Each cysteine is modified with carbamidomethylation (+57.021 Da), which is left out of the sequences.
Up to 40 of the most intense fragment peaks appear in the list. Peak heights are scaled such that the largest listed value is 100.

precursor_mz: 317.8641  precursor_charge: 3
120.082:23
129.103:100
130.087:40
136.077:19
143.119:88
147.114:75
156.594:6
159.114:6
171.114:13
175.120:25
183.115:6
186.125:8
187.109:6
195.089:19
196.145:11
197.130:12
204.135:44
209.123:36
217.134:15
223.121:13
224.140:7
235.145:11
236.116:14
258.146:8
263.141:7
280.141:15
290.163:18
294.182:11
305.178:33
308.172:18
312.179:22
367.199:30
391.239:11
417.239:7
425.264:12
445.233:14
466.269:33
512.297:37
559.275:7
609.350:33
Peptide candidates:
1. TKLPSIHR 0.98
PTMs: none; Precursor mass error: +4.5 ppm; Intensity explained: 18%; Backbone bonds with an ion: 5 of 7; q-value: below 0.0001; Observed mass: 950.570 Da
Interpreted peaks: 175.12 y1, 312.18 y2, 156.59 y2(2+), 425.26 y3, 512.30 y4, 609.35 y5, 305.18 y5(2+)

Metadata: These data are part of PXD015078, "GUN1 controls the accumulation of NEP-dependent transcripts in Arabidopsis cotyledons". The sample comes from Arabidopsis thaliana. The sample: strain: Col-0; genotype: wild type; material: seedlings (cotyledons); treatment: lincomycin; time: 6 days after sowing; extract: soluble protein fraction. Cleavage enzyme: trypsin. The mass spectrometer used for acquisition was Q Exactive.